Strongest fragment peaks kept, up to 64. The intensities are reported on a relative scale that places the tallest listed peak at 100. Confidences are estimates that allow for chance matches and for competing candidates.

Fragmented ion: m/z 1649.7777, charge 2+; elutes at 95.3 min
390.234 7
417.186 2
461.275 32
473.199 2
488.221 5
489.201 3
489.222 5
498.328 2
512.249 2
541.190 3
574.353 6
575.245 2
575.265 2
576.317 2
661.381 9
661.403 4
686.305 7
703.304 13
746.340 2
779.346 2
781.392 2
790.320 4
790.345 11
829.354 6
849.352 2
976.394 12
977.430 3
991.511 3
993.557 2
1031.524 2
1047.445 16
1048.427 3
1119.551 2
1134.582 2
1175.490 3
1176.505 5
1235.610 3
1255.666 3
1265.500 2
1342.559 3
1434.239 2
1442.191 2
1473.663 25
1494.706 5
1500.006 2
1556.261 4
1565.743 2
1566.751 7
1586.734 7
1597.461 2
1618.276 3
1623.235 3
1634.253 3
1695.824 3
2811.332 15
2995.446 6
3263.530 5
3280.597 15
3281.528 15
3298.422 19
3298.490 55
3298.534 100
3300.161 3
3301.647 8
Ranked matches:
* [Acetyl]-M[Oxidation]NLASQSGEAGAGQLLFANFNQDNTSLAVGSK [99%]
Explained intensity: 57% | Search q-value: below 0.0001 | Species: Homo sapiens | Residues the ladder does not order: M1-N2, G8-E9, G11-A12, G13-L15, N19-N21, D23-T25, V29-K32
Peak labels:
y(4)	390.23
b(3)	417.19
y(5)	461.28
b(4)	488.22
y(6)	574.35
b(5)	575.25
y(7)	661.38
b(6)	703.30
b(7)	790.35
b(8)-18	829.35
b(9)	976.39
y(10)	991.51
b(10)	1047.45
y(11)	1119.55
b(12)	1175.49
b(14)-18	1342.56
b(15)	1473.66
y(14)	1494.71
y(15)	1565.74
b(16)	1586.73
y(16)-17	1695.82
y(28)	2811.33
y(30)	2995.45
precursor	3298.53

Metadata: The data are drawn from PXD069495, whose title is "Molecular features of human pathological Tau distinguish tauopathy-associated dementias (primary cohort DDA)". Derived from Homo sapiens. Digest: trypsin. Data acquired on timsTOF Pro.